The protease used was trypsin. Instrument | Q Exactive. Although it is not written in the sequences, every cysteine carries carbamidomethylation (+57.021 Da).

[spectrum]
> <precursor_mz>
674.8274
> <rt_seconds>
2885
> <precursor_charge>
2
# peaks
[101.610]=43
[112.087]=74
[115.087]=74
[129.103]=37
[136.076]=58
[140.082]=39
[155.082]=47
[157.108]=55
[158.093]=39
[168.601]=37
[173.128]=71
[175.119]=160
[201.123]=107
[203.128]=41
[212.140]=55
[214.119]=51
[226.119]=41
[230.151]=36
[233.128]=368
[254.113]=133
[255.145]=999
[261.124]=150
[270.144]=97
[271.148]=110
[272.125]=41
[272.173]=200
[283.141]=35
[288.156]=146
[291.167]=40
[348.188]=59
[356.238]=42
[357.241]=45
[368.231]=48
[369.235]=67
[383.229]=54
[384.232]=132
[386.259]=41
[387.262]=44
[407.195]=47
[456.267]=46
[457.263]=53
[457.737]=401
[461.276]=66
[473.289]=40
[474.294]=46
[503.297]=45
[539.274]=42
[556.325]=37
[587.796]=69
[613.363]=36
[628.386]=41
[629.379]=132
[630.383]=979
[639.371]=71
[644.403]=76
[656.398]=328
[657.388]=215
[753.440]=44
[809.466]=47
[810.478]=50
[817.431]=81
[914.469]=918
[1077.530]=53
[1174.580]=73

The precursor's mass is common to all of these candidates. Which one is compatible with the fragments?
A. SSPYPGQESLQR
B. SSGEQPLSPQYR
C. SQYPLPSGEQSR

A.

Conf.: confident, 99%
Interpreted peaks: y1 (175.119); y4 (503.297); y8 (914.469); y8++ (457.737); y9 (1077.530); y9++ (539.274); y10 (1174.580); y10++ (587.796); b3 (272.125); y1-H2O (157.108); y1-NH3 (158.093); b3-H2O (254.113); int(PGQ) (283.141); immonium R-NH3 (112.087); immonium Y (136.076)